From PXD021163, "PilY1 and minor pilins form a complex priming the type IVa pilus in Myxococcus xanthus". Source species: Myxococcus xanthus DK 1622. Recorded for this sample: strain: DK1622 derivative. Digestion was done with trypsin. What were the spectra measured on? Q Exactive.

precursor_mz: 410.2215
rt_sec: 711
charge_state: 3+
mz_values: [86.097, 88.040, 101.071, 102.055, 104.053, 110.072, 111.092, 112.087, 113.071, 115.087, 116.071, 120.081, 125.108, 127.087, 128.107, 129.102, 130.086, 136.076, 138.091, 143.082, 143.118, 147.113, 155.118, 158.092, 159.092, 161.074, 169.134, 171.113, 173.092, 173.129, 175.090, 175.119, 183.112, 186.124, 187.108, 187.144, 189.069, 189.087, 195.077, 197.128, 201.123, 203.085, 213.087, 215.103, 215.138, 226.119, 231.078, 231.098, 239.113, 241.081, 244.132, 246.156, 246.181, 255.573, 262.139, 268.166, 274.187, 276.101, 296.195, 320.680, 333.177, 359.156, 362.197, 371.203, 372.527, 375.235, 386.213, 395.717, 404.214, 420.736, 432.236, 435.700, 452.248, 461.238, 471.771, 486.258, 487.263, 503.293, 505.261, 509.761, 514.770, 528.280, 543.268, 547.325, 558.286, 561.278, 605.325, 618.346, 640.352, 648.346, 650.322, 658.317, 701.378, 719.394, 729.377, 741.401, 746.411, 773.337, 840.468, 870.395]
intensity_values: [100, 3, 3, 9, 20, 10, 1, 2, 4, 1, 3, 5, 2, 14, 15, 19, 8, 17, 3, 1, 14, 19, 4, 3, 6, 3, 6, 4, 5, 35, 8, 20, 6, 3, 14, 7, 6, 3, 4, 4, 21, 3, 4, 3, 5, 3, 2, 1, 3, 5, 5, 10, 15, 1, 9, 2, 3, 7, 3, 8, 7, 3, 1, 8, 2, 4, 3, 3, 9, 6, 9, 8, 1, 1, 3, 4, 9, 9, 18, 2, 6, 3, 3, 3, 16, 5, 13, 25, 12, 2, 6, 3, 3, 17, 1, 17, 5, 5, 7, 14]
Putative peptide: LSGMVTHQTVR (99%)
Mods: none | Molecular formula: C51H89N17O16S | Mass error: +2.7 ppm | Share of listed intensity explained: 44% | Bond coverage: 10 of 10 | Protein: Outer membrane protein beta-barrel domain-containing protein (MXAN_3667, Q1D669) | Position in protein: 165-175 | Species: Myxococcus xanthus | Order not fixed by the main ion series: none
Peak labels: L/I immonium 86.097 | Q immonium 101.071 | M immonium 104.053 | H immonium 110.072 | R-NH3 immonium 112.087 | y1-NH3+ 158.092 | internal-GM-CO 161.074 | a2+ 173.129 | y1+ 175.119 | b2-H2O+ 183.112 | internal-GM 189.069 | b2+ 201.123 | internal-TH 239.113 | y2+ 274.187 | internal-SGM 276.101 | y5++ 320.680 | y6-H2O++ 362.197 | y6++ 371.203 | y10+++ 372.527 | y3+ 375.235 | prec-H2O+++ 404.214 | y7++ 420.736 | y8++ 486.258 | y4+ 503.293 | y9++ 514.770 | y10++ 558.286 | y5+ 640.352 | y6+ 741.401 | y7+ 840.468
Probable second peptide in the scan: VTLTAADK [z=2] - y1+ 147.113 | y2+ 262.139 | y3+ 333.177 | y5+ 505.261 | y6+ 618.346 | y7+ 719.394